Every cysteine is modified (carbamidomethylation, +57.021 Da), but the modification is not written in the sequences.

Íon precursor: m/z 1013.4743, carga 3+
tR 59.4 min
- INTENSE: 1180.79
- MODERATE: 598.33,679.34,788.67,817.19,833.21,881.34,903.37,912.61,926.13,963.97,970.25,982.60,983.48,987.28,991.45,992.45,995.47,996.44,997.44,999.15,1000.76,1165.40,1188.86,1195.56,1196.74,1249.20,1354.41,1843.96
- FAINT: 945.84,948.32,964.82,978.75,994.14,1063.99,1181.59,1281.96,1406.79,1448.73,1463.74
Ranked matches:
* GLP(+15.99)GPP(+15.99)GAPGP(+15.99)QGFQGPPGEPGEPGGSGPMGPR | speculative, 25%
* GLP(+15.99)GP(+15.99)PGAP(+15.99)GPQGFQGPPGEPGEPGGSGPMGPR | speculative, 10%
The site of the modification is ambiguous.
Precursor neutral mass: 3037.401 Da
Ions assigned under the best match:
912.61 y10+
1195.56 y13+
598.33 y13++
788.67 y17++
817.19 y18++
881.34 y19++
1180.79 y25++
679.34 b8+
833.21 b10+
1406.79 b15+
1463.74 b16+
1843.96 b20+
1063.99 b23++
1196.74 y13+ 13C

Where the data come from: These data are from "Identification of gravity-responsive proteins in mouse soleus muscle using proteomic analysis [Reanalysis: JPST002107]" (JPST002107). Material from Mus musculus was analysed. Conditions of this sample: strain: C57BL/6J; material: soleus muscle; treatment: hindlimb unloading. Proteins were subjected to digestion with trypsin. Mass spectrometer used: LTQ Orbitrap Elite. Fragments were measured at unit resolution, so match them within 0.5 m/z.